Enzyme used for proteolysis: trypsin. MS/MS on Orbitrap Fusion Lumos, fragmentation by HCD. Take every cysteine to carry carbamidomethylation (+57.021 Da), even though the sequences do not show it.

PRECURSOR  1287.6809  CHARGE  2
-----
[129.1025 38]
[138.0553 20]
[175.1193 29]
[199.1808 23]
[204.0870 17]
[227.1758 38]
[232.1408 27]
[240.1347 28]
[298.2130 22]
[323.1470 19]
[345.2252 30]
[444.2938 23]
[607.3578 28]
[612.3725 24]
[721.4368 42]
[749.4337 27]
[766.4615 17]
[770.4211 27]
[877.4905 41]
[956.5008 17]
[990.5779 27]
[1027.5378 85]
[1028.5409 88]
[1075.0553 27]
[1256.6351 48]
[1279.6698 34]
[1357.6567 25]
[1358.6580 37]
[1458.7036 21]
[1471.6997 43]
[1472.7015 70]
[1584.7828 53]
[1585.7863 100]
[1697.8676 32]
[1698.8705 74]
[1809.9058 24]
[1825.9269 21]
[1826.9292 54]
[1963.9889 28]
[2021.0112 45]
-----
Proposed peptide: LLAEKGHQILNTNDAWYYVLGR (confidence 99%)
Error: +3.2 ppm | Share of listed intensity explained: 68% | Bonds covered: 16 of 21 | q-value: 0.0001 | Observed mass: 2573.347 Da
Fragment annotation: 175.1193 y1; 199.1808 a2; 227.1758 b2; 232.1408 y2; 298.2130 b3; 323.1470 internal GHQ; 345.2252 y3; 444.2938 y4; 607.3578 y5; 612.3725 b6; 721.4368 a7; 749.4337 b7; 770.4211 y6; 877.4905 b8; 956.5008 y7; 990.5779 b9; 1027.5378 y8; 1028.5409 y8 13C; 1357.6567 y11; 1358.6580 y11 13C; 1471.6997 y12; 1472.7015 y12 13C; 1584.7828 y13; 1585.7863 y13 13C; 1697.8676 y14; 1825.9269 y15